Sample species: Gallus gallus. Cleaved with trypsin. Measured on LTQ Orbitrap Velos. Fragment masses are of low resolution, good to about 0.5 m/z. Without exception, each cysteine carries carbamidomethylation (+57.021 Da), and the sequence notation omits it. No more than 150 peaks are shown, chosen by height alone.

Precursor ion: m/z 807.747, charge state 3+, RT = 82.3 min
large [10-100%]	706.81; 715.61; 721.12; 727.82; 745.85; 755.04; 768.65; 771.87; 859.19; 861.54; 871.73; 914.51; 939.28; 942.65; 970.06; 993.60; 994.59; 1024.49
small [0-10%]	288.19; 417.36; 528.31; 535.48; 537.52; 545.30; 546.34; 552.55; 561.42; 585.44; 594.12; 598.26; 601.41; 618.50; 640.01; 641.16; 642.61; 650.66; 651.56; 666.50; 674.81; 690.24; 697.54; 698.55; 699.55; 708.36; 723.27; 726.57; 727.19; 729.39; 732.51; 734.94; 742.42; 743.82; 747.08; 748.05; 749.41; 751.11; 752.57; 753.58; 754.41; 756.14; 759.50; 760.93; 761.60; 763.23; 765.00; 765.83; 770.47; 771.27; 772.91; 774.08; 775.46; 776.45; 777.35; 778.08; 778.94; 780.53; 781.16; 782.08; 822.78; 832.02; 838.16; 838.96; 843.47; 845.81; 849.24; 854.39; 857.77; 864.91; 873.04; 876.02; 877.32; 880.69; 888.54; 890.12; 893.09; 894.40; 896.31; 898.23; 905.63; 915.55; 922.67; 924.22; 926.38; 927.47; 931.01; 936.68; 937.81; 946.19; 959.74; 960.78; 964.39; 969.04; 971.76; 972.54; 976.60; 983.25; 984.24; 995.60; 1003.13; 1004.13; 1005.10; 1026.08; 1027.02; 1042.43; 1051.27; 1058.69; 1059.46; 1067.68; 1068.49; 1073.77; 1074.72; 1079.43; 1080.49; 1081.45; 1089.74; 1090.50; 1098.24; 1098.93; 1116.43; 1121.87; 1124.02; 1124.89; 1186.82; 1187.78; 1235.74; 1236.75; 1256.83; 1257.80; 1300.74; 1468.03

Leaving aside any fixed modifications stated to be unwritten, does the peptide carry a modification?
None to report.

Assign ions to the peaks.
{"288.19": "y(2)", "545.30": "y(4)", "594.12": "b(10)++", "698.55": "b(6)", "699.55": "b(6) isotope", "708.36": "y(5)", "939.28": "b(16)++", "942.65": "b(8)-NH3", "993.60": "y(8)", "994.59": "y(8) isotope", "1098.24": "y(18)++", "1300.74": "b(11)"}

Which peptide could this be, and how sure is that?
ILSDRINFNLNQGNNYQEIR
Certainty: 0.99

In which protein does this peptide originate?
Complement C4A (Chido/Rodgers blood group) (C4A, A0A8V0XH43), residues 64 to 83 (shared; other genes: 1).

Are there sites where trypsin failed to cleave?
1 altogether: after R5.

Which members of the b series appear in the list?
b6, b10, b11 and b16.